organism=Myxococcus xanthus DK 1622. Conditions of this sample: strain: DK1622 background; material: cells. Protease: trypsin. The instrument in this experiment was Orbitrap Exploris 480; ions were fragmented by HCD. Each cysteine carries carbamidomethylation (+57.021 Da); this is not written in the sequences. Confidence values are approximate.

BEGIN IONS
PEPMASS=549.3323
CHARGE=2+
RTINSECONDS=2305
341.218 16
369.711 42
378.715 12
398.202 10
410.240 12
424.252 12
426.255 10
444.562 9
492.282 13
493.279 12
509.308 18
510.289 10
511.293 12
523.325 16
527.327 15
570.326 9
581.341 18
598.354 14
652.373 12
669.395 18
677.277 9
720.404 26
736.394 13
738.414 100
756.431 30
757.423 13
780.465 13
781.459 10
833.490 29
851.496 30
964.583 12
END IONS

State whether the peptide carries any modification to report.
No.

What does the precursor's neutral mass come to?
1096.650 Da; that is (m/z − 1.00728) times 2.

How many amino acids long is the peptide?
11 residues long.

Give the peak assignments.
{"341.218": "b3 +QLV", "527.327": "b5 +SV", "598.354": "b6 +A", "669.395": "b7 +A", "756.431": "b8 +S", "410.240": "b4-H2O", "509.308": "b5-H2O", "510.289": "b5-NH3", "652.373": "b7-NH3", "738.414": "b8-H2O", "851.496": "b9-H2O", "964.583": "b10-H2O"}

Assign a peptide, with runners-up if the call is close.
#1 QLVSVAASLIP	0.99

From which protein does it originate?
DNA-directed RNA polymerase subunit beta (rpoB, Q1D7U3), residues 681 to 691.